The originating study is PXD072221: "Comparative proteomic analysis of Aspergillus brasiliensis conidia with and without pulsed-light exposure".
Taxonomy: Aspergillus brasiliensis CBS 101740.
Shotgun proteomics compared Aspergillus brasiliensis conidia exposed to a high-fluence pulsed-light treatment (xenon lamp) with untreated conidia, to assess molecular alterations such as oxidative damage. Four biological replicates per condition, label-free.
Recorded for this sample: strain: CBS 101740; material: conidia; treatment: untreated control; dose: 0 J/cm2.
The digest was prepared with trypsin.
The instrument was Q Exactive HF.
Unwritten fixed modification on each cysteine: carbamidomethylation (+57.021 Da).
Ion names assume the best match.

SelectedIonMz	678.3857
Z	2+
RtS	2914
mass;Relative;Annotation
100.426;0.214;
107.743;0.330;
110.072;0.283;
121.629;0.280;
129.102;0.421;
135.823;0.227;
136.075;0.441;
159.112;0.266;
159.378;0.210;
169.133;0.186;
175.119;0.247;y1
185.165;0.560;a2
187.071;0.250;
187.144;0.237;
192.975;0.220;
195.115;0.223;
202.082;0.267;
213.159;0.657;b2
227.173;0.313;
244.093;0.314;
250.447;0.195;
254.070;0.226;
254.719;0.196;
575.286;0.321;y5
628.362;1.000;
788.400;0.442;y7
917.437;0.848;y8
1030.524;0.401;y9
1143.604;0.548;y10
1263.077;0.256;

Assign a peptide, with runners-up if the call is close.
1) VLLLENVNQTGR (prob. 99%)